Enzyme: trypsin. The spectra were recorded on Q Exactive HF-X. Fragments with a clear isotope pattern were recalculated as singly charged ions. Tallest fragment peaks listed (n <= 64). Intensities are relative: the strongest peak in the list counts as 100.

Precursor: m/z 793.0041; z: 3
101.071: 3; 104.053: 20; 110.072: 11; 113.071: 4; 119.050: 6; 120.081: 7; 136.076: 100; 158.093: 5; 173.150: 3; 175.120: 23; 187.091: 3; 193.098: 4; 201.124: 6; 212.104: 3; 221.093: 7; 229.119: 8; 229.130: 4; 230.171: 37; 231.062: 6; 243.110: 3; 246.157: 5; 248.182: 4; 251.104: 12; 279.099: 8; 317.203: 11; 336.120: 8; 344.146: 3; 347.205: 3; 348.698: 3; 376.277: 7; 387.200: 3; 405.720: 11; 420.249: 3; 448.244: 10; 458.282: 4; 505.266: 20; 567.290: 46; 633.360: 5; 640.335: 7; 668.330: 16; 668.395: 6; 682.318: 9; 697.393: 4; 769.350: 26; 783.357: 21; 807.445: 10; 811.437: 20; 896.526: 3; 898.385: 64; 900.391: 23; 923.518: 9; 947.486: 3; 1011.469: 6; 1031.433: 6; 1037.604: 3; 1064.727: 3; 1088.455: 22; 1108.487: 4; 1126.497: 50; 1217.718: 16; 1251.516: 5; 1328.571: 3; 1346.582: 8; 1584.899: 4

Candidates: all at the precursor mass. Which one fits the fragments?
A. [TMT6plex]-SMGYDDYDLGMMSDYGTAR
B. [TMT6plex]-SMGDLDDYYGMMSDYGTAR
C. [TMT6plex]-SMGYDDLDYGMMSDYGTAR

Answer: C
Series b and y, matched ions: 16 for A, 15 for B and 19 for C.

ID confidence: firm, 99%
Peak identities:
136.08,Y immonium
898.39,b6
1126.50,b8
567.29,y5
230.17,intact tag
769.35,y7
900.39,y8
175.12,y1
1088.46,y10
783.36,b5
104.05,M immonium
505.27,b3
668.33,b4
251.10,YD-CO internal
317.20,b1
448.24,b2
682.32,y6
279.10,YD internal
336.12,GYD internal
1346.58,b10
229.12,DL internal
221.09,GY internal
640.34,a4
1031.43,y9
1011.47,b7
201.12,DL-CO internal
231.06,DD internal
158.09,y1-NH3
246.16,y2
1251.52,y11
229.13,y2-NH3
1108.49,b8-H2O
193.10,GY-CO internal
387.20,y4-NH3
420.25,a2
347.21,y3
344.15,DDL internal
1328.57,b10-H2O